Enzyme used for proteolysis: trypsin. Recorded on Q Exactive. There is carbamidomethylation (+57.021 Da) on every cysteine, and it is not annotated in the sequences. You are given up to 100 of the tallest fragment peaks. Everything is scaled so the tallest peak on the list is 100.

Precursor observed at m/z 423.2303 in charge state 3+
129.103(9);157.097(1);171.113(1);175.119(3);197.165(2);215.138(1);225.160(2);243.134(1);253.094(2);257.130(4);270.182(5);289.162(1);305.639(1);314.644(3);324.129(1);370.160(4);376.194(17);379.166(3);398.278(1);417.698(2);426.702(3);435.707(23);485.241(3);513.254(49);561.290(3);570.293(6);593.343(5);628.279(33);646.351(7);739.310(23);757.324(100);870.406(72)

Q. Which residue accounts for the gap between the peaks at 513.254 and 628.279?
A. The observed gap, 115.025, agrees with the residue mass of aspartate (D), 115.027.

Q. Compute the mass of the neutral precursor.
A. The m/z less the proton mass (1.00728), all multiplied by 3, is 1266.669 Da.

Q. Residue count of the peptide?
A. Length: 11 residues.

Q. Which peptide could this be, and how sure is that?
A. KLGVIEDHSNR (99%)

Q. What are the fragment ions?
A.
GV-CO internal 129.103
GV internal 157.097
LG internal 171.113
y1+ 175.119
IE-CO internal 215.138
b2-NH3+ 225.160
IE internal 243.134
DH internal 253.094
y4++ 257.130
LGV internal 270.182
y2+ 289.162
y5-H2O++ 305.639
y5++ 314.644
y6-H2O++ 370.160
y3+ 376.194
y6++ 379.166
b4+ 398.278
y7-H2O++ 426.702
y7++ 435.707
y8++ 485.241
y4+ 513.254
y10-H2O++ 561.290
y10++ 570.293
y5+ 628.279
y6-H2O+ 739.310
y6+ 757.324
y7+ 870.406

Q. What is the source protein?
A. Putative endoplasmin-like protein (HSP90B2P, Q58FF3), residues 150 to 160; number of other genes with the same peptide: 1.

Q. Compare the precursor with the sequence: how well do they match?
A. The error is +0.8 ppm, given a calculated m/z of 423.2300.

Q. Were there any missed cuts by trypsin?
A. 1, C-terminal to K1.

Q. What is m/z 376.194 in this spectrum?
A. The annotation at m/z 376.194 is y3+, which stands for the last 3 residues (SNR), charge 1+.